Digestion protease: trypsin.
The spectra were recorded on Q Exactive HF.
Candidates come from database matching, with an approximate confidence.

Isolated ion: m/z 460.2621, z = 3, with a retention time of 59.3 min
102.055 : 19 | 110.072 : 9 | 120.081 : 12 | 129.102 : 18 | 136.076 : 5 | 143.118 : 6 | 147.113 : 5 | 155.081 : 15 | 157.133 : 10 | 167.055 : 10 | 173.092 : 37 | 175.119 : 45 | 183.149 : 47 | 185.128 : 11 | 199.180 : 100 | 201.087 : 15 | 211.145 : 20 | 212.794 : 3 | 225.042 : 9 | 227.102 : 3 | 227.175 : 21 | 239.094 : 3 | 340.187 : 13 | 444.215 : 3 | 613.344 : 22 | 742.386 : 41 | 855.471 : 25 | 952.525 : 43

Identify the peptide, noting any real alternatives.
LIAEPLEFYKR
Certainty: very high

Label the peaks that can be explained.
175.119 is y1, 613.344 is y4, 742.386 is y5, 855.471 is y6, 952.525 is y7, 227.175 is b2, 199.180 is a2, 157.133 is int IA-CO, 173.092 is int AE-CO, 183.149 is int PL-CO, 185.128 is int IA, 201.087 is int AE, 211.145 is int PL, 227.102 is int EP, 340.187 is int EPL, 102.055 is immonium E, 120.081 is immonium F, 136.076 is immonium Y

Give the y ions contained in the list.
y1, y4, y5, y6 and y7.